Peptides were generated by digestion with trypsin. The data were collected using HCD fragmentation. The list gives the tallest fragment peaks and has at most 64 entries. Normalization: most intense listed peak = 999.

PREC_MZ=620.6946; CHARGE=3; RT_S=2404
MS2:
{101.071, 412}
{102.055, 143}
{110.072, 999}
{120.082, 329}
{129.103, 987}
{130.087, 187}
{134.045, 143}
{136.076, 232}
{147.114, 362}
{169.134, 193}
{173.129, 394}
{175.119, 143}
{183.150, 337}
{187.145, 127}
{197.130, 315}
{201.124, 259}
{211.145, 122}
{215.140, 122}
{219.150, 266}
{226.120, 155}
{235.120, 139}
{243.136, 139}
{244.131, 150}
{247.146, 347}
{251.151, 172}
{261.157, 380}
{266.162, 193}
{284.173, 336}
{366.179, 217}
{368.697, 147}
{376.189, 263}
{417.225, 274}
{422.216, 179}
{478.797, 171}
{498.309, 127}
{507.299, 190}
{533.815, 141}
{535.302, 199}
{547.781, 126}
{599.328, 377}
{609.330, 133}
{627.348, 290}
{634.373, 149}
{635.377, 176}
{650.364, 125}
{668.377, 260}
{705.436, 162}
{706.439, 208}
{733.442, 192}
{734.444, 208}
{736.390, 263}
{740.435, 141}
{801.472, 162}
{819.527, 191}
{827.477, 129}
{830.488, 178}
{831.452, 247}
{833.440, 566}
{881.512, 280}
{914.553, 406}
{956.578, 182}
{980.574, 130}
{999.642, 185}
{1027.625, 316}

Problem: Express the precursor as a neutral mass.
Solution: That works out to 1859.062 Da: (m/z − 1.00728) × 3.

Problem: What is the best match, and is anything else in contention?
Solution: SLSFRPLILPHSSHIR (prob. 99%)

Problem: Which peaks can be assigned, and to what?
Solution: 110.07 imm. H, 120.08 imm. F, 173.13 a2, 175.12 y1, 201.12 b2, 368.70 y6++, 417.23 y7++, 599.33 y5, 635.38 y11++, 736.39 y6, 801.47 b7, 830.49 y14++, 833.44 y7, 914.55 b8, 999.64 a9, 1027.63 b9
Probably mixed in: EVHLELM(+15.99)KDPISQDSLETIHK, 4+, precursor 620.32. Ions: 147.11 y1, 284.17 y2, 366.18 b3, 498.31 y4, 627.35 y5, 740.44 y6